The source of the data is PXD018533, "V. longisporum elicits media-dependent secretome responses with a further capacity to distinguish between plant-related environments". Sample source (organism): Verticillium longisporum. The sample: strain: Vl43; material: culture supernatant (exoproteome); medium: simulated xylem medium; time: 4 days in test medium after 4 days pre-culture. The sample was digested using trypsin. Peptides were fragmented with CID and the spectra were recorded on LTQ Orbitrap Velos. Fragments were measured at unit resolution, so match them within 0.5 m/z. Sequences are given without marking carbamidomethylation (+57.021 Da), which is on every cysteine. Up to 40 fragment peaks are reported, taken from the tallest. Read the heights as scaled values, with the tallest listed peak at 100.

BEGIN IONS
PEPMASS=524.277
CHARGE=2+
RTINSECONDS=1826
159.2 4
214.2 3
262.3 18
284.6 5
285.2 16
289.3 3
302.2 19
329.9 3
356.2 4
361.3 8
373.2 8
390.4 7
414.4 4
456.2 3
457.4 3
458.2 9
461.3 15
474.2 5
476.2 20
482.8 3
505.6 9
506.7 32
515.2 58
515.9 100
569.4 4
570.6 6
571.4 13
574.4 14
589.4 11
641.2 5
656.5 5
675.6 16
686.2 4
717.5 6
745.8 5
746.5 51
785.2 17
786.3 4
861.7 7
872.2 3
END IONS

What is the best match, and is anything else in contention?
  WDATLATAAK, probability 99%

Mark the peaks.
  515.2 precursor-H2O²⁺
  746.5 y8
  302.2 b2
  675.6 y7
  461.3 y5
  574.4 y6
  373.2 b3
  390.4 y4
  861.7 y9
  474.2 b4
  569.4 b5-H2O
  356.2 b3-NH3
  289.3 y3
  456.2 b4-H2O

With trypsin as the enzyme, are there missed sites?
There are none.

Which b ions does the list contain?
b2, b3 and b4.

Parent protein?
SCP domain-containing protein (BN1723_003699, A0A0G4M9I4), residues 78 to 87; it is shared, with other genes numbering 2.

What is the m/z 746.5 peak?
Assignment for m/z 746.5: y8, i.e. the last 8 residues (ATLATAAK), charge 1+.